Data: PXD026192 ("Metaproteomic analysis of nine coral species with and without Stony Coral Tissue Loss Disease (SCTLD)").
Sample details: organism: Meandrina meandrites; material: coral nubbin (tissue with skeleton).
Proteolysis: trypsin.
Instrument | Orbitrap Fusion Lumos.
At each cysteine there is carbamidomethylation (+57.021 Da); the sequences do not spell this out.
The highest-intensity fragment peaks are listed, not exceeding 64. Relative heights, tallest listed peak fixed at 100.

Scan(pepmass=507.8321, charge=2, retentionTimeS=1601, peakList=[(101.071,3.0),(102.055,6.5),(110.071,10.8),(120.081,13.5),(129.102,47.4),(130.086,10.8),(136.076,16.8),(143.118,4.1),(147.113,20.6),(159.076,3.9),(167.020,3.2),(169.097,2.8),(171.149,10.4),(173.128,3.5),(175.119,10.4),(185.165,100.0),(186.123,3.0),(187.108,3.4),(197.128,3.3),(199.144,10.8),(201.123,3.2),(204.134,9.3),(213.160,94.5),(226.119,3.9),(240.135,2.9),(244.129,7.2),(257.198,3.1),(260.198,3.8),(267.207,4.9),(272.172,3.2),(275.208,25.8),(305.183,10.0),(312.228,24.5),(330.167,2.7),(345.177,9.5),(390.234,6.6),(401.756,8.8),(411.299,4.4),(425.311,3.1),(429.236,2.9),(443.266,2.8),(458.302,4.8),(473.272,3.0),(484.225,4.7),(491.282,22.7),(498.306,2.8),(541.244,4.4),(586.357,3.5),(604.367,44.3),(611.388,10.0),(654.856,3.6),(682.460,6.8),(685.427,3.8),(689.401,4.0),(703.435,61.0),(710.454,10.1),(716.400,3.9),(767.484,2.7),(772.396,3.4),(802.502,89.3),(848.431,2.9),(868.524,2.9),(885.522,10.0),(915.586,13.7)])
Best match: VLVVLTDKK (low); or VIVVITDKK (low)
Measured neutral mass: 1013.650 Da
Identified fragments, assuming the first:
* 185.17 = a2
* 213.16 = b2
* 802.50 = y7
* 703.44 = y6
* 129.10 = y1-H2O
* 604.37 = y5
* 275.21 = y2
* 312.23 = b3
* 491.28 = y4
* 147.11 = y1
* 915.59 = y8
* 130.09 = y1-NH3
* 199.14 = int(VV)
* 171.15 = int(VV-CO)
* 345.18 = int(TDK)
* 401.76 = y7 2+
* 244.13 = int(DK)
* 390.23 = y3
* 458.30 = y8 2+
* 411.30 = b4
* 685.43 = y6-H2O
* 586.36 = y5-H2O
* 257.20 = y2-H2O
* 425.31 = int(LVVL)
* 473.27 = y4-H2O
* 429.24 = int(VLTD)
* 330.17 = int(LTD)